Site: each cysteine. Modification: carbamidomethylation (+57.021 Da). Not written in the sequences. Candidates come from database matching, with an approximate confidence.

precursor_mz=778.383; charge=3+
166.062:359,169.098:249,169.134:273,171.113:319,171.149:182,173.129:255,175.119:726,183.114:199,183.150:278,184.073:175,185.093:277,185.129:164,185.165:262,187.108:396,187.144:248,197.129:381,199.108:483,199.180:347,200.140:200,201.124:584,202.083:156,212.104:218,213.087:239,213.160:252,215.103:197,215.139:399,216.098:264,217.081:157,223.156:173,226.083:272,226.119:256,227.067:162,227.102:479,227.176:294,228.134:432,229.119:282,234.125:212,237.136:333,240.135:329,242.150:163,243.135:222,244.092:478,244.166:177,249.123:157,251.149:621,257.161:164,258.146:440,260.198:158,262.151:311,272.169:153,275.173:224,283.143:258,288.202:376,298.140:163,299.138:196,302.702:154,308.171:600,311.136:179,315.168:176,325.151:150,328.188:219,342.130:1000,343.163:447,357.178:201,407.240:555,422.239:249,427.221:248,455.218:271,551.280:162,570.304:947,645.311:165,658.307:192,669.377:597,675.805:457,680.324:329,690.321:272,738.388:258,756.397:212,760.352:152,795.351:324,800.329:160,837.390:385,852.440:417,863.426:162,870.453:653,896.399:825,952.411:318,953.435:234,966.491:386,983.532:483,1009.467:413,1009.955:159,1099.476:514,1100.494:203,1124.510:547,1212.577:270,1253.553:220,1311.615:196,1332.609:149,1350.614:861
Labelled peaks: y2 275.173; y3 422.239; y4 551.280; y5 680.324; y6 795.351; y7 896.399; y8 1009.467; y9 1124.510; y10 1253.553; y11 1350.614; y11^2+ 675.805; b2 237.136; b3 308.171; b4 407.240; b5 570.304; b6 669.377; b7 756.397; b8 870.453; b9 983.532; y2-18 257.161; y2-17 258.146; y11-18 1332.609; b7-18 738.388; b8-18 852.440; b8-17^2+ 427.221; b9-17 966.491; SNL internal 315.168; PED internal 342.130
Putative peptide: VHAVYVSNLPEDITDEEFQK
P(correct): 99%
Modified residues: none
Elemental formula: C104H157N25O36
Calculated monoisotopic mass: 2332.1223 Da
Share of listed intensity explained: 38%
Cleavages seen: 17 of 19
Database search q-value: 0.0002
Residues whose order the peaks leave open: V1-H2, Q19-K20

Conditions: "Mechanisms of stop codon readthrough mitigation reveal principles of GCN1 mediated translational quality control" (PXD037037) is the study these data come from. The study covers Caenorhabditis elegans and Homo sapiens. The enzyme used for digestion was trypsin. The instrument was Q Exactive HF, and the fragmentation method was HCD.